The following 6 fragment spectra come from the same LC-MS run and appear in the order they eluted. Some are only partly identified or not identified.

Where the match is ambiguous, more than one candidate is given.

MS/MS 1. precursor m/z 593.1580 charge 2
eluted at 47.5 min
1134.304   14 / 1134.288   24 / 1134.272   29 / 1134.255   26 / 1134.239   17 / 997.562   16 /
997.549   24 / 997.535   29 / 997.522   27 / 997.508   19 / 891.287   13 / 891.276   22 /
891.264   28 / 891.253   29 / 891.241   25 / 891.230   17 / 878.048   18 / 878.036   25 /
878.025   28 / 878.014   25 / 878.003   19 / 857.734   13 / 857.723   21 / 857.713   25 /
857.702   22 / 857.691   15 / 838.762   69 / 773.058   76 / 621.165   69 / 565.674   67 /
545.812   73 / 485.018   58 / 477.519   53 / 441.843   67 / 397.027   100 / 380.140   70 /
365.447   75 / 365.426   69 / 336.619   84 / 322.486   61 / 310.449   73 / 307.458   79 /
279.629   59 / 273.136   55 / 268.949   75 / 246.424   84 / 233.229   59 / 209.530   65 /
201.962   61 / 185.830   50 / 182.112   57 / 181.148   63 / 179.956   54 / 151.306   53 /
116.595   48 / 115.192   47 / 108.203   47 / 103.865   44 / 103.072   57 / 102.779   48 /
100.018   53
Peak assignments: -
Best match: none found

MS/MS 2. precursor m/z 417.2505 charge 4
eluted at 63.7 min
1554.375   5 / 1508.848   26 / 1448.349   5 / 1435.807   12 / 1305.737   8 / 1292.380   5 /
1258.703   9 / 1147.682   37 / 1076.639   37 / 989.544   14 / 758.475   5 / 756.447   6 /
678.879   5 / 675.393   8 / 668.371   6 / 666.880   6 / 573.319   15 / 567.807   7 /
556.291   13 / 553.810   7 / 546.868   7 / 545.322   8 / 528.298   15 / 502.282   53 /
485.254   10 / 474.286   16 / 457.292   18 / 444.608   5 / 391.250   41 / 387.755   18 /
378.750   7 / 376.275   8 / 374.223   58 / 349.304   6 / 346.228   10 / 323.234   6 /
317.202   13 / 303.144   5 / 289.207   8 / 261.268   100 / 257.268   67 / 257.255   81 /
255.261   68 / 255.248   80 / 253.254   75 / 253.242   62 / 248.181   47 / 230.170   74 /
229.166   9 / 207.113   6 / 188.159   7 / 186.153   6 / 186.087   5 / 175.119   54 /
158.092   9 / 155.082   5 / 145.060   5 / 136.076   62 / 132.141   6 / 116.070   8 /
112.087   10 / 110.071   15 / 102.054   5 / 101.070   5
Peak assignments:
y1 +R 175.12
y3++ +LK(tmt) 323.23
y4++ +E 387.76
y9++ 675.39
b1 +(tmt)-S 317.20
b2 +G 374.22
b3 +Q 502.28
b4 +A 573.32
b8++ 567.81
y1-NH3 158.09
y4-H2O++ 378.75
y5-NH3++ 457.29
y6-NH3 1076.64
y7-NH3 1147.68
y9-NH3++ 666.88
b3-NH3 485.25
b4-NH3 556.29
a1 289.21
a2 346.23
a3 474.29
a4 545.32
imm(Q) 101.07
imm(E) 102.05
imm(R-NH3) 112.09
imm(Y) 136.08
tag ion 230.17
Best match: (tmt)-SGQAYRELK(tmt)R (confidence 85%)
Source protein: Vitellogenin (MGAL_10B083961, A0A8B6F3S5) | Order taken from the database: Y5-R6

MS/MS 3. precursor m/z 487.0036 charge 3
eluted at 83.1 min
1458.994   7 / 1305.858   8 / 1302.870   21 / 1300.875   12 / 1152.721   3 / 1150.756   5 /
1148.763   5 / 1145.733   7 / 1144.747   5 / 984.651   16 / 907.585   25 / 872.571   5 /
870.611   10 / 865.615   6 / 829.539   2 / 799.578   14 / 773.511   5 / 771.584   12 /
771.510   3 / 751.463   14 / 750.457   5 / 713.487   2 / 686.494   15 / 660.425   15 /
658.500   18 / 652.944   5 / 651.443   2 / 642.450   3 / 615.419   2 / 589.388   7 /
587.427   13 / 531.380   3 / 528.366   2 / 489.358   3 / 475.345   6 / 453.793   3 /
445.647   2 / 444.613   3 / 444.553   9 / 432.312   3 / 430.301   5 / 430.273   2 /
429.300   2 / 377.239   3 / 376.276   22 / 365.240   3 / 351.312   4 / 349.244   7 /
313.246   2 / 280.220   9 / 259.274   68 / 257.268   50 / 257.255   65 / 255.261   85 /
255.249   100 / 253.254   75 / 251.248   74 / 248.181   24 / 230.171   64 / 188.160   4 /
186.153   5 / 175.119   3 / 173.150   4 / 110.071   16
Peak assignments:
y1 +K(tmt) 376.28
y2 +V 475.35
y3 +N 589.39
y4 +A 660.43
y5 +I 773.51
y6 +V 872.57
b1 +(tmt)-K(tmt) 587.43
b2 +V 686.49
b3 +I 799.58
b4 +A 870.61
b5 +N 984.65
a2 658.50
a3 771.58
p 1458.99
tag ion 230.17
Best match: (tmt)-K(tmt)VIANVK(tmt) (confidence 85%)
Source protein: Vitellogenin domain-containing protein (MGAL_10B060088, A0A8B6F476) | Order taken from the database: none

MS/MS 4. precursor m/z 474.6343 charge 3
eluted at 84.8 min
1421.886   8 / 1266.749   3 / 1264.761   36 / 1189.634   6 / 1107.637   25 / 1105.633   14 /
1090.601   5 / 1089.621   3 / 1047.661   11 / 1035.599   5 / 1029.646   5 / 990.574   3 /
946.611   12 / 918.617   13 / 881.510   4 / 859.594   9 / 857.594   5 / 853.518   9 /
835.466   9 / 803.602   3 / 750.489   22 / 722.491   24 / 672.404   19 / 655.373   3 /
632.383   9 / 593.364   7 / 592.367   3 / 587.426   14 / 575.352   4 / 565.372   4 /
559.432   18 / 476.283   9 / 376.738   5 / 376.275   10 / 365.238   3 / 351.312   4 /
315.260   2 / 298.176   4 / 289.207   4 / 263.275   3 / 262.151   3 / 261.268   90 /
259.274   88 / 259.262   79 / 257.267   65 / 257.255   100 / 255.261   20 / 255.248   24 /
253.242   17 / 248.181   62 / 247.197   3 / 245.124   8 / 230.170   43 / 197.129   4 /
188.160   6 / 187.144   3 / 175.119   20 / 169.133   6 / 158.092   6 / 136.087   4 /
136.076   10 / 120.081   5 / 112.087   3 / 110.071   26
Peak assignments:
y1 +R 175.12
y2 +S 262.15
y4 +TL 476.28
y5 +V 575.35
y6 +P 672.40
y7 +Y 835.47
b1 +(tmt)-K(tmt) 587.43
b2 +Y 750.49
b4 +PV 946.61
b5 +T 1047.66
y1-NH3 158.09
y2-NH3 245.12
y6-NH3 655.37
b5-H2O 1029.65
a1 559.43
a2 722.49
a4 918.62
p 1421.89
imm(R-NH3) 112.09
imm(Y) 136.08
tag ion 230.17
Best match: (tmt)-K(tmt)YPVTLSR (confidence 90%)
Source protein: Alpha-1,4-N-acetylglucosaminyltransferase (MGAL_10B079203, A0A8B6DR14) | Order taken from the database: none

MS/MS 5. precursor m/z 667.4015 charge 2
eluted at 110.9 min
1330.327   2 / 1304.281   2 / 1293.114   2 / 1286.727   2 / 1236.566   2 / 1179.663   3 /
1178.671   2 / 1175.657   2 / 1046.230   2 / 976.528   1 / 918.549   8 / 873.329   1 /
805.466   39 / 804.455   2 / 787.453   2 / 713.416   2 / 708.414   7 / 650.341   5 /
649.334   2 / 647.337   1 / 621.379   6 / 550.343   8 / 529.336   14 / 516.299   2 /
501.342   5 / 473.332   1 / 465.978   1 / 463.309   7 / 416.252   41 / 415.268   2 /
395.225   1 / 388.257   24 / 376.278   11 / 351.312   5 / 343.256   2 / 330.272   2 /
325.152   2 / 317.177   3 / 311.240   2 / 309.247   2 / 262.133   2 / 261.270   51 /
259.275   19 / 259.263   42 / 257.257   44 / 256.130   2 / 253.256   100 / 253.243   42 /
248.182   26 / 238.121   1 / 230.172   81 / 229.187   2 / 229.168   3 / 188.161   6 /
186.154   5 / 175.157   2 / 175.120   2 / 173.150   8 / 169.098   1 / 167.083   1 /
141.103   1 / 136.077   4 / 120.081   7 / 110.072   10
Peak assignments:
y1 +K(tmt) 376.28
y2 +S 463.31
y3 +S 550.34
y4 +A 621.38
y5 +S 708.41
y6 +P 805.47
y7 +L 918.55
b1 +(tmt)-W 416.25
b2 +L 529.34
b4 +PS 713.42
y6-H2O 787.45
a1 388.26
a2 501.34
int PSA-H2O 238.12
int PSA 256.13
tag ion 230.17
Best match: (tmt)-WLPSASSK(tmt) (confidence 98%)
Source protein: Kinetochore-associated protein 1 (MGAL_10B027526, A0A8B6GR25) | Order taken from the database: none

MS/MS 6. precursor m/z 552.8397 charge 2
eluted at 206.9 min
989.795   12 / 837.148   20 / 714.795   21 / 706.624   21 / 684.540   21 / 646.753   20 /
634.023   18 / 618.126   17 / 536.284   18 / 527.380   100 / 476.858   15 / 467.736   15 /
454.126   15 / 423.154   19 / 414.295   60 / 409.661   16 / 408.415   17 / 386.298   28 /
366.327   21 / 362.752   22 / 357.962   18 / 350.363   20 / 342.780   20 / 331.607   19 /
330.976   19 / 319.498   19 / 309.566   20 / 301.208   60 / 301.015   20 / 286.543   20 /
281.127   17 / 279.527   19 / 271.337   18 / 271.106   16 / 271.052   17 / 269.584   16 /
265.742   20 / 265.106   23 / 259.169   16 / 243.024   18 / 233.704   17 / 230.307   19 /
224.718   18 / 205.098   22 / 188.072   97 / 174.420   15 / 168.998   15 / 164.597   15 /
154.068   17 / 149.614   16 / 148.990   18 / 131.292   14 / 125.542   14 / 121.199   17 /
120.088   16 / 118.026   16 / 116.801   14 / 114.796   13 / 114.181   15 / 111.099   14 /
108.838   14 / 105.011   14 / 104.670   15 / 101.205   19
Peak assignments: -
Best match: no reliable match

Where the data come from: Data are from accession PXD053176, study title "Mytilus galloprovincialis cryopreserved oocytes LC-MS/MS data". This one is from Mytilus galloprovincialis. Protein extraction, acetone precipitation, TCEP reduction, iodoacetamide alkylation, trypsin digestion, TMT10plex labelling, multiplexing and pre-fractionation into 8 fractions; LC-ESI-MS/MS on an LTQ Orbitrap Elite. The sample: material: oocytes; multiplexed conditions: seawater control, DMSO 1.5 M, ethylene glycol 1.5 M, each cryoprotectant with flash freezing or monitored slow freezing; fraction: 8. Protease used: trypsin. Instrument = LTQ Orbitrap Elite.